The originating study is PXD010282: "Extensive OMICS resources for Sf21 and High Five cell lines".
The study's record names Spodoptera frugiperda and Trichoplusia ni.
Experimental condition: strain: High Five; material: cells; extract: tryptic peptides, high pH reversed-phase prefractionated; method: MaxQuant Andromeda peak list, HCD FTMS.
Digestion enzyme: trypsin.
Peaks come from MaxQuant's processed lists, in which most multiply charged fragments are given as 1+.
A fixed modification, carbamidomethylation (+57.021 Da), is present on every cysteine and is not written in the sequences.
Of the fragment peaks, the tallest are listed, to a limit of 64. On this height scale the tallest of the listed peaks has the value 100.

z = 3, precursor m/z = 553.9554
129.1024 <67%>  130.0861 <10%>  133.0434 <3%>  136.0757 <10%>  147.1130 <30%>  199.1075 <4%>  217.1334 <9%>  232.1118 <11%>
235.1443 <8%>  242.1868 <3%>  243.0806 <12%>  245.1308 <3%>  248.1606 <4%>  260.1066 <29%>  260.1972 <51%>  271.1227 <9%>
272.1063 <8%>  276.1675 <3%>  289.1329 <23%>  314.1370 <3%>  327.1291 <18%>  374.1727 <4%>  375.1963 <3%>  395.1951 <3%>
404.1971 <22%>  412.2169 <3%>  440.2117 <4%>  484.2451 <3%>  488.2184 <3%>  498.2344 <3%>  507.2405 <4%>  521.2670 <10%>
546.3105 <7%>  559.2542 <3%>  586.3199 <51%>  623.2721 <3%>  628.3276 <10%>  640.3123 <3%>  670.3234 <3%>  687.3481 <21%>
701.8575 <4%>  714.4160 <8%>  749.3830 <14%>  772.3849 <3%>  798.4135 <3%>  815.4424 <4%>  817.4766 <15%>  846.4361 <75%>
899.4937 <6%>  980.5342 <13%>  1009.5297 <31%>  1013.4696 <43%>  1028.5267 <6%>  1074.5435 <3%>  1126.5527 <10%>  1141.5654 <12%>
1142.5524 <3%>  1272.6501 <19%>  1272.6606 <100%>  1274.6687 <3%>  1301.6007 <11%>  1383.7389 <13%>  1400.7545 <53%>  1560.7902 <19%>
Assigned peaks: [(1272.6606, "y11"), (129.1024, "y1-18"), (1400.7545, "y12"), (586.3199, "y5"), (260.1972, "y2"), (147.1130, "y1"), (260.1066, "b2"), (289.1329, "int(CK)"), (687.3481, "int(PFENAK)"), (1560.7902, "y13"), (327.1291, "int(PND)"), (1383.7389, "y12-17"), (232.1118, "a2"), (130.0861, "y1-17"), (217.1334, "int(PF-28)"), (714.4160, "y6"), (899.4937, "y8"), (440.2117, "int(PNDI)"), (374.1727, "int(PFE)"), (559.2542, "int(PFENA)"), (1074.5435, "b9"), (242.1868, "y2-18"), (245.1308, "int(PF)"), (133.0434, "imm(C(cam))"), (772.3849, "y13-17^2"), (488.2184, "int(PFEN)")]
First choice: VCKPFENAKPNDIK
Confidence: 0.99
Mods: only the fixed ones
Molecular formula: C73H118N20O22S
Intensity explained: 58%
Cleavages seen: 8 of 13
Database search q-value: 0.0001
Precursor neutral mass: 1658.844 Da
Order not fixed by the main ion series: P4-E6, N7-A8, P10-D12